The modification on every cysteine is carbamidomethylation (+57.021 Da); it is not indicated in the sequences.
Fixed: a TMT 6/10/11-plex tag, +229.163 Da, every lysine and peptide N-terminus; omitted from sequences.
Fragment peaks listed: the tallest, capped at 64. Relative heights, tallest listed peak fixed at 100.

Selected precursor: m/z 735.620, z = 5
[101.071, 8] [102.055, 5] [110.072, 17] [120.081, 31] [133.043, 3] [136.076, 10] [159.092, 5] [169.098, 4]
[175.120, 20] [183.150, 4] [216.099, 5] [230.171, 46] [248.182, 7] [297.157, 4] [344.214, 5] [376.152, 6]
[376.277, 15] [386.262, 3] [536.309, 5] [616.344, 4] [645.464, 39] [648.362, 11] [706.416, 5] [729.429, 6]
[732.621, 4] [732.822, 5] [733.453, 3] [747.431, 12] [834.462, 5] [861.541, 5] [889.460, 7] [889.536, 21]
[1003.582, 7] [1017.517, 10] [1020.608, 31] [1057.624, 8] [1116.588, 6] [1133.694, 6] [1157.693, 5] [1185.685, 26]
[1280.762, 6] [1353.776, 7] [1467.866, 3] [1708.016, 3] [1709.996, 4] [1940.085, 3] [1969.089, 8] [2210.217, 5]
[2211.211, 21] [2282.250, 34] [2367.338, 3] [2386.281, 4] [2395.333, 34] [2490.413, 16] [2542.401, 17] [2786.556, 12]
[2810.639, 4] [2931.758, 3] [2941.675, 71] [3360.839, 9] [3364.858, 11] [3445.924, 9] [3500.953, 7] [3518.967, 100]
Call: NMGKPAQPALSREELEALFLPYDLKR - 90%
PTMs: only the fixed ones
Monoisotopic mass: 3673.0634 Da
Backbone bonds with an ion: 12 of 25
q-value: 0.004
Protein: RNA cytidine acetyltransferase (NAT10, Q9H0A0)
Residues: 799-824
Organism: Homo sapiens
Order taken from the database: M2-K4, P5-A6, P8-A9, L10-R12, E13-E16, A17-L18, P21-D23, L24-K25
Identified fragments:
  175.12 y1+
  645.46 y3+
  1020.61 y6+
  1133.69 y7+
  1280.76 y8+
  344.21 b1+
  889.54 b4+
  1057.62 b6+
  1185.69 b7+
  1353.78 b9+
  1710.00 b12+
  2210.22 b16+
  1003.58 y6-NH3+
  861.54 a4+
  1157.69 a7+
  297.16 internal PAQ
  376.15 internal PYD
  101.07 Q immonium
  102.06 E immonium
  120.08 F immonium
  136.08 Y immonium
  230.17 cleaved tag

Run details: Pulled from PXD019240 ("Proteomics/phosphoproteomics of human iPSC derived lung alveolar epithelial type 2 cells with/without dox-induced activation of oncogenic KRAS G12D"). Material from Homo sapiens was analysed. The sample: strain: iPSC line with NKX2-1 GFP and SFTPC tdTomato reporters; material: iPSC-derived alveolar epithelial type 2 cells; genotype: doxycycline-inducible KRAS G12D in AAVS1; extract: whole proteome; tmt mix: doxycycline vs vehicle. The digesting enzyme was trypsin. What were the spectra measured on? Q Exactive HF-X. Fragment peaks have been charge-reduced to 1+ wherever their charge could be determined.